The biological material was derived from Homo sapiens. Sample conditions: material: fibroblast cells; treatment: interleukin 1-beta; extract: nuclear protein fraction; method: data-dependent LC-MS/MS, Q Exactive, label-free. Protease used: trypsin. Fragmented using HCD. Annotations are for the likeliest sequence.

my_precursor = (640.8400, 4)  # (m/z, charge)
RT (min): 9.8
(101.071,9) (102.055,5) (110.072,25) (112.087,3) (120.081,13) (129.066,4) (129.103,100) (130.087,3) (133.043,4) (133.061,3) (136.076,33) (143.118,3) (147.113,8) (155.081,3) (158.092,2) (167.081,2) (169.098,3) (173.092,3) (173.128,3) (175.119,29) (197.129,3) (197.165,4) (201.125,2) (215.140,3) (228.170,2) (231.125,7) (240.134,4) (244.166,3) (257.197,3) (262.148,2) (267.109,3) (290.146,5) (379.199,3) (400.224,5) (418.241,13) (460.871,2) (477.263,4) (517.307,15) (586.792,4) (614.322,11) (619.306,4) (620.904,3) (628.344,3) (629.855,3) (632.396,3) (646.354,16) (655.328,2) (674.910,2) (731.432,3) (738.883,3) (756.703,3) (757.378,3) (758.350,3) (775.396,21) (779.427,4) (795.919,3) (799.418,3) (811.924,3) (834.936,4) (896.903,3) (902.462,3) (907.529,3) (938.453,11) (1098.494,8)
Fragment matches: 175.119 [y1]; 290.146 [y2]; 418.241 [y3]; 517.307 [y4]; 646.354 [y5]; 775.396 [y6]; 938.453 [y7]; 1098.494 [y8]; 257.197 [b2]; 129.103 [b2²⁺]; 731.432 [b13²⁺]; 158.092 [y1-NH3]; 628.344 [y5-H2O]; 757.378 [y6-H2O]; 379.199 [y6-H2O²⁺]; 197.129 [internal LT-H2O]; 215.140 [internal LT]; 228.170 [internal VK]; 267.109 [internal HE]; 101.071 [imm Q]; 102.055 [imm E]; 110.072 [imm H]; 112.087 [imm R-NH3]; 133.043 [imm C(cam)]; 136.076 [imm Y]
Best match: KKLTGIKHELQANC[+57.0215]YEEVKDR isolated at M+1, 90%
PTMs: carbamidomethylation on C14; Elemental formula: C110H183N33O35S; From protein: Cofilin-1 (CFL1, P23528); Position in protein: 126-146; Species: Homo sapiens; Measured neutral mass: 2559.331 Da (M+1 peak)